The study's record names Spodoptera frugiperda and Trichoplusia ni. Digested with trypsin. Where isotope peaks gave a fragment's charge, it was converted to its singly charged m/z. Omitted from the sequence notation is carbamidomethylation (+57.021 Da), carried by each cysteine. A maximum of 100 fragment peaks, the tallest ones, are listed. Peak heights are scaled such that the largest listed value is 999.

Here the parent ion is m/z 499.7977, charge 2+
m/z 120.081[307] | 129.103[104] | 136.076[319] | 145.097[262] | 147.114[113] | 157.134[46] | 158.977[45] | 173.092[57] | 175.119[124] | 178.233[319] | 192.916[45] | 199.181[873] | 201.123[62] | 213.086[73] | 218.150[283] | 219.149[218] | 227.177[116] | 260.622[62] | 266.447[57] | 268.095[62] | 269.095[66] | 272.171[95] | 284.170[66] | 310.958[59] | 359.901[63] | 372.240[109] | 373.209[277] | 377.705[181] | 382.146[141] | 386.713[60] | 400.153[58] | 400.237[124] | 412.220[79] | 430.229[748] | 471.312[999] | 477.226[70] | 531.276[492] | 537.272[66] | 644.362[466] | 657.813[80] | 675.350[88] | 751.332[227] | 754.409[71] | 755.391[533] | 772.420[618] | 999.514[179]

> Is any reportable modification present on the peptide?
No reportable modification.

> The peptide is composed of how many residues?
Peptide length = 9 residues.

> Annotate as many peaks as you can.
129.103 = y1-H2O+, 147.114 = y1+, 199.181 = a2+, 201.123 = y2-NH3+, 213.086 = int(PD), 218.150 = y2+, 227.177 = b2+, 377.705 = y7-H2O++, 386.713 = y7++, 412.220 = y4-H2O+, 430.229 = y4+, 531.276 = y5+, 644.362 = y6+, 754.409 = y7-H2O+, 755.391 = y7-NH3+, 772.420 = y7+

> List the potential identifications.
LIQITPDAK - 0.99